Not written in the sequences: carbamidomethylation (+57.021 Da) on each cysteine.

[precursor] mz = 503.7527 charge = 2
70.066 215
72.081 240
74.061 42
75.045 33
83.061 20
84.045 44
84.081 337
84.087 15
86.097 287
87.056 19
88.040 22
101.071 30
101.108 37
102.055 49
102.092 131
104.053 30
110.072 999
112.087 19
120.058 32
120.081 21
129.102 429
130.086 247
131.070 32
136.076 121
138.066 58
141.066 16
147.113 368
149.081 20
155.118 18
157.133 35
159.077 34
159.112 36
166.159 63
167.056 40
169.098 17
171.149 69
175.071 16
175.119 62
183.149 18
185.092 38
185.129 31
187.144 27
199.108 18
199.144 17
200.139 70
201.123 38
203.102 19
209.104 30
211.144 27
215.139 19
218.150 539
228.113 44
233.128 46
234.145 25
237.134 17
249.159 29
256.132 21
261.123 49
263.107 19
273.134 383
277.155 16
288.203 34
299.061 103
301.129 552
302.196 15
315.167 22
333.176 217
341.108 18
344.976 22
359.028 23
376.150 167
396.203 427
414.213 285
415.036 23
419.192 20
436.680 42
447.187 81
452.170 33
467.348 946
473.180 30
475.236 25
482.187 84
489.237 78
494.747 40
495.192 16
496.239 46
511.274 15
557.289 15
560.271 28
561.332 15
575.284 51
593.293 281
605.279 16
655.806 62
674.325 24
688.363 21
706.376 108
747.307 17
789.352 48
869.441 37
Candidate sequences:
1. HYIPYN(deam)AK (99%)
PTMs: deamidation on N6 | Chemical formula: C48H67N11O13 | Error: -1.1 ppm | Cleavages seen: 7 of 7 | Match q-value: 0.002 | Organism: Mus musculus | Observed mass: 1005.491 Da | Order taken from the database: none
Marked peaks: P immonium 70.066; K-NH3 immonium 84.081; L/I immonium 86.097; K immonium 101.108; H immonium 110.072; y1-H2O 129.102; y1-NH3 130.086; Y immonium 136.076; y1 147.113; int(IP-CO) 183.149; y2-H2O 200.139; y2-NH3 201.123; int(IP) 211.144; y2 218.150; int(PY-CO) 233.128; int(YI-CO) 249.159; int(PY) 261.123; a2 273.134; int(YI) 277.155; b2 301.129; y3-H2O 315.167; y3 333.176; int(PYN(deam)) 376.150; b3-H2O 396.203; b3 414.213; int(PYN(deam)A) 447.187; int(IPYN(deam)) 489.237; precursor-H2O++ 494.747; y4 496.239; y5 593.293; b5 674.325; y6 706.376; b6 789.352; y7 869.441

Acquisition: The material is from Mus musculus. Experimental condition: strain: B16F10; material: cells; genotype: stable expression of TurboID-MFN2; extract: streptavidin pull-down of biotinylated proteins. Enzyme: trypsin. Peptides were fragmented with HCD and the spectra were recorded on Q Exactive.